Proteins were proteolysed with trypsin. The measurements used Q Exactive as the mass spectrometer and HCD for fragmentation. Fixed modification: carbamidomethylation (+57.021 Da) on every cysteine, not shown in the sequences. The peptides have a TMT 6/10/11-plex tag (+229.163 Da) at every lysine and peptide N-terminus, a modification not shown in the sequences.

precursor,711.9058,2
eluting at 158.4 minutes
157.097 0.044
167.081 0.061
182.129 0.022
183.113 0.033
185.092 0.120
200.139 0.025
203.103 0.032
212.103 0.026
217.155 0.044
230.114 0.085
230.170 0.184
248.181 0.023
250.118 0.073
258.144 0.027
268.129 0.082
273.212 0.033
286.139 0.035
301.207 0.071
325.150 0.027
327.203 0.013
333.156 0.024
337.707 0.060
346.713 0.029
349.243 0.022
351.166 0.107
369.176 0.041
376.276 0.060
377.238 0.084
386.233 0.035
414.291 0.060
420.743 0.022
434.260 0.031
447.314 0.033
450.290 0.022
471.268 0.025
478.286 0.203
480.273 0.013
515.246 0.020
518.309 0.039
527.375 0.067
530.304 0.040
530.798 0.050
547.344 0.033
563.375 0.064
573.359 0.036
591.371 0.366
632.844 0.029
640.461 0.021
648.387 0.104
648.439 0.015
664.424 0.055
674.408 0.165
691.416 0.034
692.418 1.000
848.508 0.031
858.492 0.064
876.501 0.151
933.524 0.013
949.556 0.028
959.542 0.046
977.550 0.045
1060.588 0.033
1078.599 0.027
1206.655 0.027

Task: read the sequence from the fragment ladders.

Precursor record: m/z 711.9058 | charge 2+ | neutral mass 1421.797 Da.

The b ladder begins at 1.007 (a proton) and is read from the N-terminus:
b1 377.238: +376.231 = F with the terminal +229.16
b2 478.286: +101.048 = T
b3 591.371: +113.085 = L/I
b4 692.418: +101.047 = T
b6 876.501: +184.083 = a gap consistent with P + S
b7 977.550: +101.049 = T
b8 1078.599: +101.049 = T
b9 1206.655: +128.056 = Q
From the last b ion up to MH+ less water: 198.14 = a mass that would fit V + V

Sequence with mass gaps: FTLT<gap 184.083>TTQ<gap 198.14>. Each L may be isoleucine.

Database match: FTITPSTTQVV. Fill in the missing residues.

- PS: calculated 184.085, observed 184.083
- VV: calculated 198.137, observed 198.14
Whole peptide: calculated 1421.797 Da, measured 1421.797.

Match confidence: high, 99%
Matched peaks:
217.16: y2
377.24: b1
478.29: b2
591.37: b3
692.42: b4
876.50: b6
977.55: b7
1078.60: b8
1206.66: b9
327.20: y3-H2O
573.36: b3-H2O
674.41: b4-H2O
858.49: b6-H2O
959.54: b7-H2O
1060.59: b8-H2O
349.24: a1
450.29: a2
563.38: a3
664.42: a4
848.51: a6
949.56: a7
157.10: int. PS-CO
167.08: int. PS-H2O
185.09: int. PS
203.10: int. TT
212.10: int. TQ-H2O
230.11: int. TQ
268.13: int. TPS-H2O
286.14: int. TPS
515.25: int. PSTTQ
230.17: whole tag